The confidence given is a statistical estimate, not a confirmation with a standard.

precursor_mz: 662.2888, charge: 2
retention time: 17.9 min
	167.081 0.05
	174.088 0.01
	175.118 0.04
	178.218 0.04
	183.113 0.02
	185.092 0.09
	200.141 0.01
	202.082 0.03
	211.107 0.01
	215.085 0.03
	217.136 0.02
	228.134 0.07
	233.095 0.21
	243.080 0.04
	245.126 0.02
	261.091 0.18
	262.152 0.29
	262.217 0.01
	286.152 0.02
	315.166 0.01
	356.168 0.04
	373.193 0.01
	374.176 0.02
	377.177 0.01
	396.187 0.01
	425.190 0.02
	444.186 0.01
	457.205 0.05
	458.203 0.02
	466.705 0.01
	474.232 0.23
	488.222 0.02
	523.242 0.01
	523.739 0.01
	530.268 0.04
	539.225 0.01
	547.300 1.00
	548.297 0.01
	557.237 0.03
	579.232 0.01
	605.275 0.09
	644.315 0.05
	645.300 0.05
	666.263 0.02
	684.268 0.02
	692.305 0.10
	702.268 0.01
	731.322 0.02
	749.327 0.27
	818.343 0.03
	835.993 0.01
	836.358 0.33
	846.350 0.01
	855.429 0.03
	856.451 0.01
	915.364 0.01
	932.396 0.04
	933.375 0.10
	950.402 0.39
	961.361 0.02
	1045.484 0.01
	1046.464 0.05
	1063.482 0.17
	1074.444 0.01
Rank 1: EMLNSGSMPDSR
ID confidence: 99%
Other possibilities: none close
Mass error: +2.7 ppm
Intensity explained: 64%
Bond coverage: 10 of 11
Order not shown by the fragments: E1-M2
Identified fragments: {"y(1)": 175.12, "y(2)": 262.15, "y(3)": 377.18, "y(4)": 474.23, "y(5)": 605.28, "y(6)": 692.31, "y(7)": 749.33, "y(8)": 836.36, "y(9)": 950.40, "y(10)": 1063.48, "b(2)": 261.09, "b(3)": 374.18, "b(4)": 488.22, "y(2)-NH3": 245.13, "y(4)-NH3": 457.21, "y(7)-H2O": 731.32, "y(8)-H2O": 818.34, "y(9)-H2O": 932.40, "y(9)-NH3": 933.38, "y(10)-H2O": 1045.48, "y(10)-NH3": 1046.46, "y(10)-H2O++": 523.24, "y(10)-NH3++": 523.74, "b(2)-H2O": 243.08, "b(3)-H2O": 356.17, "b(5)-H2O": 557.24, "a(2)": 233.10, "int NS-CO": 174.09, "int LN-CO": 200.14, "int NS": 202.08, "int LN": 228.13, "int LNS": 315.17}

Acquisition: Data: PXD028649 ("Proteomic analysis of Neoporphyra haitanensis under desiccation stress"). The biological material was derived from Pyropia haitanensis. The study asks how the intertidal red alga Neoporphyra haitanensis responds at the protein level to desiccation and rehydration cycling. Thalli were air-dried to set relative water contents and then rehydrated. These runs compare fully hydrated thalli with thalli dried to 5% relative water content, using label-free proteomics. Sample conditions: material: thalli; treatment: hydrated (control). Digestion of the proteins employed trypsin. The instrument in this experiment was Orbitrap Fusion Lumos; ions were fragmented by HCD.